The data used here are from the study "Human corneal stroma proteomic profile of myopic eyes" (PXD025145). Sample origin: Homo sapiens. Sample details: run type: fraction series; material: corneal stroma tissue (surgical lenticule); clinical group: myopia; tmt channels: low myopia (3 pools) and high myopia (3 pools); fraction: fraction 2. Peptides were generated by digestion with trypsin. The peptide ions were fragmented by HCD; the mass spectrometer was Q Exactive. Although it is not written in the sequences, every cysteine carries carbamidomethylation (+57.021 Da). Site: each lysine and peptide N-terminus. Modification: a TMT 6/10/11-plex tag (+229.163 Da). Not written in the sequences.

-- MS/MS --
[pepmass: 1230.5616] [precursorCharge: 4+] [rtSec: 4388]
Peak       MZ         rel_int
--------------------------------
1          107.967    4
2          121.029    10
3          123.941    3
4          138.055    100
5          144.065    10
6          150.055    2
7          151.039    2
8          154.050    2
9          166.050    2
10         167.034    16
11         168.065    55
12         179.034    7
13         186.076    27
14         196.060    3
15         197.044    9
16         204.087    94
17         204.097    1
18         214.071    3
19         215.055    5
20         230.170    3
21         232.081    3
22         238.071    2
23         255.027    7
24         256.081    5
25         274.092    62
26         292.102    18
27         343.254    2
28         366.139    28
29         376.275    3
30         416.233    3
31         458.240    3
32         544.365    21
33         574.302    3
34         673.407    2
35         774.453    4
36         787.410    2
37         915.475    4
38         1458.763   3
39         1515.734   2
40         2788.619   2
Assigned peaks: no assignments
Candidate: unidentified